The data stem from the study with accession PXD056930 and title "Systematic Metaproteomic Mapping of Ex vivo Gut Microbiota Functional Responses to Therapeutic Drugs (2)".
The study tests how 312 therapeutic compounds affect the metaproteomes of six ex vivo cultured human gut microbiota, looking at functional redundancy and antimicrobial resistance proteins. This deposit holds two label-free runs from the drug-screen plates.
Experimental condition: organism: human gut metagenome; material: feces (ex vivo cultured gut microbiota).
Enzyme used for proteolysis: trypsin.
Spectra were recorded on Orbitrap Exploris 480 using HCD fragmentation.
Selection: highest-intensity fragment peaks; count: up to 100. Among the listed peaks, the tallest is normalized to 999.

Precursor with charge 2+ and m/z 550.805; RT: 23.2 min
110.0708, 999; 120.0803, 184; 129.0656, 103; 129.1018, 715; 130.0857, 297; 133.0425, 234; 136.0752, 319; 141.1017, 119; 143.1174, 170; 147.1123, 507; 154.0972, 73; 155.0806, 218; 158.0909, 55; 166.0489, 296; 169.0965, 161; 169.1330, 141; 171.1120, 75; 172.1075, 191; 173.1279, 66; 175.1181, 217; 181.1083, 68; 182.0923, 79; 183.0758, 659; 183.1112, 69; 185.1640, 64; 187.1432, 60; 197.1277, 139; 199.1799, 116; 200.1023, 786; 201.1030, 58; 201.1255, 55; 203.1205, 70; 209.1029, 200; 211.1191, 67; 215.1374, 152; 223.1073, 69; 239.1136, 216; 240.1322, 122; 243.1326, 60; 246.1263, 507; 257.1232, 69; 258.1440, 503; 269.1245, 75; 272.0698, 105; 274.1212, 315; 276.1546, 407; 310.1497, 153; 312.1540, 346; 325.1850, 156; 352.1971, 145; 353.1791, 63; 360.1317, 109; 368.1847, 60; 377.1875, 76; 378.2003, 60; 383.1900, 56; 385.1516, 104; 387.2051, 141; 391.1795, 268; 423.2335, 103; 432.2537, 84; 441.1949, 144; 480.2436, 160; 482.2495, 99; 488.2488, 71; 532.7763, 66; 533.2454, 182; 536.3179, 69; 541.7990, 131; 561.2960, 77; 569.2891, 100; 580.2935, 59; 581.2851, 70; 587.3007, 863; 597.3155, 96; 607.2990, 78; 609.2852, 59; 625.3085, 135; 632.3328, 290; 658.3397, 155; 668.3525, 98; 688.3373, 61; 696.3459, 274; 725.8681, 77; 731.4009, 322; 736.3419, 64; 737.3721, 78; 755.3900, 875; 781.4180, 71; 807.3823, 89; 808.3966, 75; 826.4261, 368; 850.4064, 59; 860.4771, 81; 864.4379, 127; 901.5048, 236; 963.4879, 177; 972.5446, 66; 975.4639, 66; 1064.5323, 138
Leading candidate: QAGIVAESIGR
Assignment confidence: very high
Mods: none
Bond coverage: 8 of 10
Ion assignments:
m/z 175.1181: y1+
m/z 432.2537: y4+
m/z 561.2960: y5+
m/z 632.3328: y6+
m/z 731.4009: y7+
m/z 901.5048: y9+
m/z 972.5446: y10+
m/z 200.1023: b2+
m/z 257.1232: b3+
m/z 158.0909: y1-NH3+
m/z 182.0923: b2-H2O+
m/z 183.0758: b2-NH3+
m/z 239.1136: b3-H2O+
m/z 352.1971: b4-H2O+
m/z 353.1791: b4-NH3+
m/z 172.1075: a2+
m/z 541.7990: p-H2O++